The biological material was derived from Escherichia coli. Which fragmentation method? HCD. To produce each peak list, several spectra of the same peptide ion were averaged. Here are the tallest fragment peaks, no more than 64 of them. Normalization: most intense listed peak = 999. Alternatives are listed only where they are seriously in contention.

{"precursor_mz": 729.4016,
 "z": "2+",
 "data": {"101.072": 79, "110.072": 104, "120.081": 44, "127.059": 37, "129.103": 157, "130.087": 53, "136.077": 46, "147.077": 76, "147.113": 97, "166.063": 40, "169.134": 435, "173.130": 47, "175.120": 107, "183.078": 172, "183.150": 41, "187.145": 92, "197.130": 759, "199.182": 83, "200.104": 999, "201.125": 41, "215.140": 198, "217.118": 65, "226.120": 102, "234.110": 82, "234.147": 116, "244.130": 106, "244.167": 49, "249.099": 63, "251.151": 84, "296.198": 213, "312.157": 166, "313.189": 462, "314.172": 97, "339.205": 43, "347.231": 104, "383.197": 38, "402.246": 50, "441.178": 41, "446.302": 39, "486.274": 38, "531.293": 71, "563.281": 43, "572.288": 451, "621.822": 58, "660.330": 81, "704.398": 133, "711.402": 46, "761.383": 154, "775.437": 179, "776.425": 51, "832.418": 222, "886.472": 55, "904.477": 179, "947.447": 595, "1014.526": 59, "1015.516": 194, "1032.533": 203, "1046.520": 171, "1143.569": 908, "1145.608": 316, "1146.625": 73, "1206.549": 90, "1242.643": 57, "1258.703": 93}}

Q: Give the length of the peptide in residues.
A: A total of 14 residues.

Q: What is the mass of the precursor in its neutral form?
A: M = (m/z − 1.00728) × 2 = 1456.789 Da.

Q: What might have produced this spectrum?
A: AQIIQQ(deam)AGNSVLSK
Posterior probability: 99%

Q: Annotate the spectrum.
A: imm(Q) 101.07; y1-H2O 129.10; y1-NH3 130.09; y1 147.11; b2-NH3 183.08; b2 200.10; y2-NH3 217.12; y2 234.15; b3 313.19; y3 347.23; y4 446.30; y7 704.40; y8 775.44; y9-H2O 886.47; y9 904.48; y10-H2O 1014.53; y10-NH3 1015.52; y10 1032.53; y11 1145.61; y11+i 1146.63; y12 1258.70

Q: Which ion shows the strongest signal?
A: The annotation at m/z 200.104 is b2, which stands for the first 2 residues (AQ), charge 1+.